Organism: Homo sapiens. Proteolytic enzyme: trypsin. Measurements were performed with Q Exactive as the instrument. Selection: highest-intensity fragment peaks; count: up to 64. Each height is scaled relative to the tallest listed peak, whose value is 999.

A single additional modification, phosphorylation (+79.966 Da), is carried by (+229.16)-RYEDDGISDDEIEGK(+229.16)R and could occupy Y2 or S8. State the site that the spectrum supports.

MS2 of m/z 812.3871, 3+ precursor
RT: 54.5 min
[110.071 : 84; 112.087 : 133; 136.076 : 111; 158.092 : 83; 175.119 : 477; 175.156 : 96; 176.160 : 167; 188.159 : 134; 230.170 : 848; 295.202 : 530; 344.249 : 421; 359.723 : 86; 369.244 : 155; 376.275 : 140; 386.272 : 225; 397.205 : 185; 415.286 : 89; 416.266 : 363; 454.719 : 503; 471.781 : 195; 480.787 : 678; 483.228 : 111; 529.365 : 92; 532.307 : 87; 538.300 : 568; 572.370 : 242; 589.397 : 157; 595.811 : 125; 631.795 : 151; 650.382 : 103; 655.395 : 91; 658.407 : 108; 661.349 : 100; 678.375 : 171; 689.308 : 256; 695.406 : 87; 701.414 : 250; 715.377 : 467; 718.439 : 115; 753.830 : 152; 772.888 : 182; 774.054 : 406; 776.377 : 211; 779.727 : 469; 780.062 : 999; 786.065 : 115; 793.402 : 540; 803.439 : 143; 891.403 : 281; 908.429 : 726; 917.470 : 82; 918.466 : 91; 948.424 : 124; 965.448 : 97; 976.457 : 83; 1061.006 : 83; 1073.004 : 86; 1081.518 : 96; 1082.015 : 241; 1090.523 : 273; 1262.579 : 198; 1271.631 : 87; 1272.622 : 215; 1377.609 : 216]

b(5)++ at 454.719, b(4) at 793.402 and b(5) at 908.429 can be explained by S8 but not by Y2. site: S8 | peptide: (+229.16)-RYEDDGIS(+79.97)DDEIEGK(+229.16)R.

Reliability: almost certain
Annotation:
* 112.087 = R-NH3 immonium
* 136.076 = Y immonium
* 158.092 = y(1)-NH3
* 175.119 = y(1)
* 230.170 = whole tag
* 295.202 = y(3)++
* 359.723 = y(4)++
* 386.272 = b(1)
* 397.205 = b(4)++
* 415.286 = GK(+229.16) internal
* 416.266 = y(5)++
* 454.719 = b(5)++
* 471.781 = y(6)-H2O++
* 480.787 = y(6)++
* 483.228 = b(6)++
* 532.307 = b(2)-NH3
* 538.300 = y(7)++
* 572.370 = y(3)-NH3
* 589.397 = y(3)
* 595.811 = y(8)++
* 631.795 = b(9)-H3PO4++
* 650.382 = a(3)
* 661.349 = b(3)-NH3
* 678.375 = b(3)
* 689.308 = b(10)-H3PO4++
* 701.414 = y(4)-NH3
* 715.377 = y(11)-H3PO4++
* 718.439 = y(4)
* 753.830 = b(11)-H3PO4++
* 772.888 = y(12)-H3PO4++
* 776.377 = b(4)-NH3
* 779.727 = precursor-H3PO4+++
* 780.062 = precursor-H3PO4+++ isotope
* 793.402 = b(4)
* 891.403 = b(5)-NH3
* 908.429 = b(5)
* 948.424 = b(6)-NH3
* 965.448 = b(6)
* 976.457 = y(15)-H3PO4++
* 1262.579 = b(9)-H3PO4
* 1377.609 = b(10)-H3PO4